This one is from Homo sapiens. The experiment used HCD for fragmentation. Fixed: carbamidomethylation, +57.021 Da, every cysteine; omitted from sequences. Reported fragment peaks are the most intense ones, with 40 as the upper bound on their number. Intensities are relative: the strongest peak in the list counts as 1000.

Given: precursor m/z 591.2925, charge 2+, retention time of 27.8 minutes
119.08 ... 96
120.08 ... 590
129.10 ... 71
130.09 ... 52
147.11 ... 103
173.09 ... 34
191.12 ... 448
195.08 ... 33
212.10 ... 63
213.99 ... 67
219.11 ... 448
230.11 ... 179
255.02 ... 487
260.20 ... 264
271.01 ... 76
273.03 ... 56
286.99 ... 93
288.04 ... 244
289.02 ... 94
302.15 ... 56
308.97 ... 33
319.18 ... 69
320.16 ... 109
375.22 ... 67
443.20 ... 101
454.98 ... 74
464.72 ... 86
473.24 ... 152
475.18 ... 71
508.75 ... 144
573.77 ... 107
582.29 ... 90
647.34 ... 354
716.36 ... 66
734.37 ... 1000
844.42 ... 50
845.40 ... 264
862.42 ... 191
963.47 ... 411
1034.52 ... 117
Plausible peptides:
- FATQSGSQDLK - 99%
PTMs: none; Elemental formula: C50H80N14O19; Stretches of unproven order: G6-Q8
Matched peaks:
120.08 → imm(F)
129.10 → y(1)-18
130.09 → y(1)-17
147.11 → y(1)
173.09 → internal AT
191.12 → a(2)
212.10 → internal TQ-18
219.11 → b(2)
230.11 → internal TQ
260.20 → y(2)
302.15 → b(3)-18
320.16 → b(3)
375.22 → y(3)
473.24 → y(9)-18^2
508.75 → y(10)-18^2
582.29 → parent-18^2
647.34 → y(6)
716.36 → y(7)-18
734.37 → y(7)
844.42 → y(8)-18
845.40 → y(8)-17
862.42 → y(8)
963.47 → y(9)
1034.52 → y(10)